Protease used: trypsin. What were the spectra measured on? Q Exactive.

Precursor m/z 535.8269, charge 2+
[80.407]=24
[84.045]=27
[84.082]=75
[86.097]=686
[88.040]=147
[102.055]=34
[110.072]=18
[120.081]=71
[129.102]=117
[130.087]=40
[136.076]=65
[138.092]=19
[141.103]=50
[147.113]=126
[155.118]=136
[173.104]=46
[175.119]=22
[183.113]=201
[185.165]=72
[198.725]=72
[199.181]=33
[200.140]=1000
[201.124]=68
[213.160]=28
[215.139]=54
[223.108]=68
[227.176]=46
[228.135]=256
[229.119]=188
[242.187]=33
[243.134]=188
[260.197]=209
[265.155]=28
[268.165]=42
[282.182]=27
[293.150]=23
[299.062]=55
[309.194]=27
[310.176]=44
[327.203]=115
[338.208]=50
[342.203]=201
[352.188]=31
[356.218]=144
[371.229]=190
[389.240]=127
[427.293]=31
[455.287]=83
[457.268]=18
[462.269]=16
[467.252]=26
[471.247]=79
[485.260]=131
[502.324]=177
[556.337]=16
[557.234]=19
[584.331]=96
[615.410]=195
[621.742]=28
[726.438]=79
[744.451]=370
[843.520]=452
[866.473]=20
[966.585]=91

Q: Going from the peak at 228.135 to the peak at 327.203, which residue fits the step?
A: The spacing of 99.068 matches valine (V), whose residue mass is 99.068.

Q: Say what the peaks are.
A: 84.045 -> immonium E-H2O | 84.082 -> immonium K-NH3 | 86.097 -> immonium L/I | 102.055 -> immonium E | 129.102 -> y1-H2O | 130.087 -> y1-NH3 | 147.113 -> y1 | 185.165 -> int LV-CO | 199.181 -> int II-CO | 200.140 -> a2 | 201.124 -> int VE-CO | 213.160 -> int LV | 215.139 -> int EI-CO | 227.176 -> int II | 228.135 -> b2 | 229.119 -> int VE | 242.187 -> y2-H2O | 243.134 -> int EI | 260.197 -> y2 | 309.194 -> b3-H2O | 310.176 -> b3-NH3 | 327.203 -> b3 | 338.208 -> int EII-H2O | 342.203 -> int LVE | 356.218 -> int EII | 371.229 -> y3-H2O | 389.240 -> y3 | 455.287 -> int LVEI | 485.260 -> int EIIE | 502.324 -> y4 | 615.410 -> y5 | 726.438 -> y6-H2O | 744.451 -> y6 | 843.520 -> y7

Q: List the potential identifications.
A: NLVEIIELK (0.99)